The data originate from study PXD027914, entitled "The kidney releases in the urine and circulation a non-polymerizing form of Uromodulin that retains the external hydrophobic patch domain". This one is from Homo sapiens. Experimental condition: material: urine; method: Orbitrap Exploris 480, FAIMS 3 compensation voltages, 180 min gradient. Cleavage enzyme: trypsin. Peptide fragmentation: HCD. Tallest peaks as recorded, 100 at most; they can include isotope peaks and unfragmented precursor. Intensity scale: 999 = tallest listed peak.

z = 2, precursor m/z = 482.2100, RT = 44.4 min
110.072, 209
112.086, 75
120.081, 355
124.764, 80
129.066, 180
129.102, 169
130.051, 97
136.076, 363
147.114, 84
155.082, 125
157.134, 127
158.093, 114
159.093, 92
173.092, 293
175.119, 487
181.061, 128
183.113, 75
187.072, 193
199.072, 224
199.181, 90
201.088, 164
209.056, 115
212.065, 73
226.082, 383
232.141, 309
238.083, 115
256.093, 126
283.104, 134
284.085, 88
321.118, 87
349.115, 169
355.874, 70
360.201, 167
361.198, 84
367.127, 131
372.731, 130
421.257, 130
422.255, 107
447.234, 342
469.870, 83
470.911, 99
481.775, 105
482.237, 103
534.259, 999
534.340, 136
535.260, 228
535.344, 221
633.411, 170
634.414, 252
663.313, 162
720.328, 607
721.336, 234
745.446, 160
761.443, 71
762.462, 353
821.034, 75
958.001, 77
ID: ENGESSQGR 99%
Modifications: none
Chemical formula: C35H58N14O18
Theoretical neutral mass: 962.4054 Da
Precursor mass error: +0.1 ppm
Matched intensity: 41%
Backbone bonds with an ion: 7 of 8
Termini: one end was not made by the enzyme
Peak identities: 112.086 Imm-R-NH3; 158.093 y1-NH3; 175.119 y1; 226.082 b2-H2O; 232.141 y2; 283.104 b3-H2O; 284.085 b3-NH3; 360.201 y3; 447.234 y4; 534.259 y5; 535.260 y5 13C; 663.313 y6; 720.328 y7; 721.336 y7 13C